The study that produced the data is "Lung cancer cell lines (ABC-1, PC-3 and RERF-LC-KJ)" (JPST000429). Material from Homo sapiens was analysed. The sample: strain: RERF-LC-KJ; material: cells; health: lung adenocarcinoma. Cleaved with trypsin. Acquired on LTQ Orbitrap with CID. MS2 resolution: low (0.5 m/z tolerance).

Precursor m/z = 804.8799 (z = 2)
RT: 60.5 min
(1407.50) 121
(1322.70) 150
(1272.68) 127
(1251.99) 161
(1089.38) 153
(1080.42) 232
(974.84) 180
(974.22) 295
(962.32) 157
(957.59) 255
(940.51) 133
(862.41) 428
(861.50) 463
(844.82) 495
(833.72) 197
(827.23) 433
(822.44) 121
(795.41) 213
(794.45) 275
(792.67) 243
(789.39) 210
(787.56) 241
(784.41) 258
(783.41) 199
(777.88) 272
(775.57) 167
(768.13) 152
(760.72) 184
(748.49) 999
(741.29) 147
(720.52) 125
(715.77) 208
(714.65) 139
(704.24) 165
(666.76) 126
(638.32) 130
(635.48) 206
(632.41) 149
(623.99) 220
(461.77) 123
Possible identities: {"NSGVNYLILDDDDR": "99%"}
Modified residues: none
Formula: C67H105N19O27
Monoisotopic mass: 1607.7427 Da
Error: +1.6 ppm
Bond coverage: 2 of 13
Species: Homo sapiens
Residues the ladder does not order: N1-V4, N5-L7, I8-R14
Matched peaks: 748.49 y6 or b7 | 861.50 y7 | 957.59 b9-NH3 or y8-NH3 | 635.48 b6 or y5 | 974.84 b9 or y8 | 1251.99 y10